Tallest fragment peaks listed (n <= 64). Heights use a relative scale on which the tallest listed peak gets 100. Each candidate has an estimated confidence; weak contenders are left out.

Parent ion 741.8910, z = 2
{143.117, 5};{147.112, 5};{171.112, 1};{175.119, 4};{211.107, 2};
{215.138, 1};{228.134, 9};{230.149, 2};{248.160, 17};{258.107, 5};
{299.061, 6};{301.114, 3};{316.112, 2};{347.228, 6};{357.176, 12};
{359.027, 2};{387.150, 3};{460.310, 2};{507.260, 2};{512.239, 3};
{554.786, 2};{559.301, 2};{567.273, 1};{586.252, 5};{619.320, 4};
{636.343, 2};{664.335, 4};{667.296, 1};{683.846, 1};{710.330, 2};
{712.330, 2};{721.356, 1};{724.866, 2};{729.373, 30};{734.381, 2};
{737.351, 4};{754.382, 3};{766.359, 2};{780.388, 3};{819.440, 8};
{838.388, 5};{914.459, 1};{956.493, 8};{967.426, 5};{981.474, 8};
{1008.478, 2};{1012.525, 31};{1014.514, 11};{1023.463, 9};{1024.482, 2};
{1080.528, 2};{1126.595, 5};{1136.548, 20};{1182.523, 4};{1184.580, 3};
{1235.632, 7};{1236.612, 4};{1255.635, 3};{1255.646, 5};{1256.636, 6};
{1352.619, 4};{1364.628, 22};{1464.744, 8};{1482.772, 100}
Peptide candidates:
1. VQELGHGC(cam)AALVTK | 99%
Modified residues: carbamidomethylation on C8
Calculated monoisotopic mass: 1481.7660 Da
Explained intensity: 52%
Cleavages seen: 10 of 13
From protein: Talin-1 (TLN1, Q9Y490)
Residues: 1920-1933
Organism: Homo sapiens
Measured neutral mass: 1481.767 Da
Fragment assignments: [(147.112, "y1"), (248.160, "y2"), (347.228, "y3"), (460.310, "y4"), (819.440, "y8"), (956.493, "y9"), (507.260, "y10(2+)"), (1126.595, "y11"), (1255.646, "y12"), (228.134, "b2"), (357.176, "b3"), (664.335, "b6"), (721.356, "b7"), (1023.463, "b10"), (512.239, "b10(2+)"), (1136.548, "b11"), (1235.632, "b12"), (230.149, "y2-18"), (619.320, "y12-18(2+)"), (683.846, "y13-17(2+)"), (211.107, "b2-17"), (636.343, "a6"), (1482.772, "p")]

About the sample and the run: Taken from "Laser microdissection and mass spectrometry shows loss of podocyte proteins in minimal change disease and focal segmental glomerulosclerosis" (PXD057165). The sample is from Homo sapiens. Conditions of this sample: material: kidney glomeruli (laser-microdissected, FFPE biopsy); clinical group: primary focal segmental glomerulosclerosis. Proteolysis was carried out with trypsin. Source instrument: Q Exactive.